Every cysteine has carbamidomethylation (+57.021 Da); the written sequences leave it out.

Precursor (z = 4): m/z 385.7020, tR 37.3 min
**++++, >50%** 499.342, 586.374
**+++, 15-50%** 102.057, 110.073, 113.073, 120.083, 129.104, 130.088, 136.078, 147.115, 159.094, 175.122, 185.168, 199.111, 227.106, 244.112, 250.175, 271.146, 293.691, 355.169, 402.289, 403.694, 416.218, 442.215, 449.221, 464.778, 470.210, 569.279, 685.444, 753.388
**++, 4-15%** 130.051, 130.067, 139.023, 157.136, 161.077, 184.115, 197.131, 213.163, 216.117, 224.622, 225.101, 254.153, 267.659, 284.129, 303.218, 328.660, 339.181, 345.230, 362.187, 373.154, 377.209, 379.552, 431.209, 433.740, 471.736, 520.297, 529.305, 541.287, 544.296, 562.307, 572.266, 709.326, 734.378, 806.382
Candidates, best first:
1) EIHSLEPGHYMVK | 90%
Mods: none; Formula: C69H106N18O20S; Error: +15.4 ppm; Explained intensity: 18%; Bonds covered: 4 of 12; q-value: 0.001; Protein match: asparagine synthase (glutamine-hydrolyzing) (asnB, A0A1D2LRT6); Residues the ladder does not order: E1-E6, H9-V12
Assigned peaks: a1 = 102.057, imm H = 110.073, y1-NH3 = 130.088, imm Y = 136.078, y1 = 147.115, y5^2 = 339.181, b3-H2O = 362.187, y7^2 = 416.218, b4-H2O = 449.221, y8-H2O^2 = 471.736, b5-H2O = 562.307, y6 = 734.378

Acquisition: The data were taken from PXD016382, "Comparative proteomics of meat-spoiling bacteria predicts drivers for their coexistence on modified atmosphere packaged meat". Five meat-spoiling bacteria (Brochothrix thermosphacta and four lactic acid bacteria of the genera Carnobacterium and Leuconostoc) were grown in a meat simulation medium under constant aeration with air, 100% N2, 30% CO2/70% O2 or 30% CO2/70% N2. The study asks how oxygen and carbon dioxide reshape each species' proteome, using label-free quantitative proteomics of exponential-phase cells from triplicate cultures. Sample details: material: bacterial cells; medium: meat simulation medium; time: exponential growth phase. Proteolysis: trypsin. MS/MS on Q Exactive HF-X, fragmentation by HCD.